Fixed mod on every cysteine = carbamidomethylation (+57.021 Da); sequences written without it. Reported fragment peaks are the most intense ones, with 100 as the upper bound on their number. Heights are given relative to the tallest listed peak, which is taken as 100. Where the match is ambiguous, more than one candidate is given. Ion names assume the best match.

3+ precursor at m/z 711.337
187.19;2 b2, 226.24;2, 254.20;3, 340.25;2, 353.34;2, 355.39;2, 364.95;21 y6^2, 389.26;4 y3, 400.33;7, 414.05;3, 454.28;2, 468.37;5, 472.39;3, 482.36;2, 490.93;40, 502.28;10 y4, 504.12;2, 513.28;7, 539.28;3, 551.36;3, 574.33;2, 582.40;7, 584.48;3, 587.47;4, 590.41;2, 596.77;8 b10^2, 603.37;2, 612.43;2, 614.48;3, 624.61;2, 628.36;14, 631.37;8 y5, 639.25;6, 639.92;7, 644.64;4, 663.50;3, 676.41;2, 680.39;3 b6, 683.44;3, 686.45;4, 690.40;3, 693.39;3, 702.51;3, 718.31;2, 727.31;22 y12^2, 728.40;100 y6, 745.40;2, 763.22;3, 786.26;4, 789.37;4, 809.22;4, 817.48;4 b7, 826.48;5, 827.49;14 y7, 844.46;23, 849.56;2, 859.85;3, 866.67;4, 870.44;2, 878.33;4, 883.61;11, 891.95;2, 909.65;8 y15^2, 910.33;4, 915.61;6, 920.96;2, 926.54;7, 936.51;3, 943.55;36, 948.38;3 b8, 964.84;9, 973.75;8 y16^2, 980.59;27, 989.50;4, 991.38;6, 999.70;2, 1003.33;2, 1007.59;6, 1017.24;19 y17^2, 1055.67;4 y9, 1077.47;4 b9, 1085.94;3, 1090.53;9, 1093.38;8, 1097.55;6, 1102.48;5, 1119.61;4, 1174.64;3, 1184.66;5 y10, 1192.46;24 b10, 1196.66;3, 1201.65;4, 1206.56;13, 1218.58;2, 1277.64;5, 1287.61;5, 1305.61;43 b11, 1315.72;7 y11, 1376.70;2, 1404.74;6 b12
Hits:
1. VSQSDYHMEDLVPELNQK - high, 99%
Modified residues: none | Molecular formula: C91H142N24O33S | Calculated monoisotopic mass: 2130.9892 Da | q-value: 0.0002

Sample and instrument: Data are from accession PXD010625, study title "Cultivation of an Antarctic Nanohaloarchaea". Conditions of this sample: run type: fraction series; organism: Candidatus Nanohaloarchaeum antarcticus with Halorubrum lacusprofundi (enrichment co-culture); material: cells (whole cell protein extract); extract: SDS-PAGE gel slice, in-gel trypsin digest; fraction: gel slice 95-175 kDa. Enzyme: trypsin. For these measurements the instrument was Orbitrap Fusion Lumos. The fragment scans are low resolution (about ±0.5 m/z).